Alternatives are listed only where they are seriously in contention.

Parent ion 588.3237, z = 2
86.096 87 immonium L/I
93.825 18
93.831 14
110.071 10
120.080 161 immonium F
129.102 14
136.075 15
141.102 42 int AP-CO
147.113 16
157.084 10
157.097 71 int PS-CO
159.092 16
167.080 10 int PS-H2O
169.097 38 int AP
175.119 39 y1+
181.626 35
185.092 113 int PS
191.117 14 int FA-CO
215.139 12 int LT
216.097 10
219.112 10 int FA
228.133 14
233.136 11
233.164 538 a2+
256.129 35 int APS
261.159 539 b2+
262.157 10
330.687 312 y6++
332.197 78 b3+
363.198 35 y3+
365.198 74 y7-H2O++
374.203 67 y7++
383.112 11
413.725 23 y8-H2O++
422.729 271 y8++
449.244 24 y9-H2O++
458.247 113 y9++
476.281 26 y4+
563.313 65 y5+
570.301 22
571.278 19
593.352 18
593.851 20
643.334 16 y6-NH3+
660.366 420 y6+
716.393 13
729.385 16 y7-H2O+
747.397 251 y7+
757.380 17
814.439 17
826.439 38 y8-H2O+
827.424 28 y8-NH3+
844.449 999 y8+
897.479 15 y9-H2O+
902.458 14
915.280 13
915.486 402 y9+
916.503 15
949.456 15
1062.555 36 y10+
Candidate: LFAPSPSLTSR
Probability: 99%
Mods: none | Share of listed intensity explained: 93% | Specificity: one end was not made by the enzyme | Order not fixed by the main ion series: T9-S10

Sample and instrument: Species: Arabidopsis thaliana. Experimental condition: genotype: DCS2 overexpression (YFP tag); treatment: immunoprecipitation bait DCS2 (YFP tag). Proteins were cut into peptides with trypsin. Run on Orbitrap Fusion, fragmented with HCD.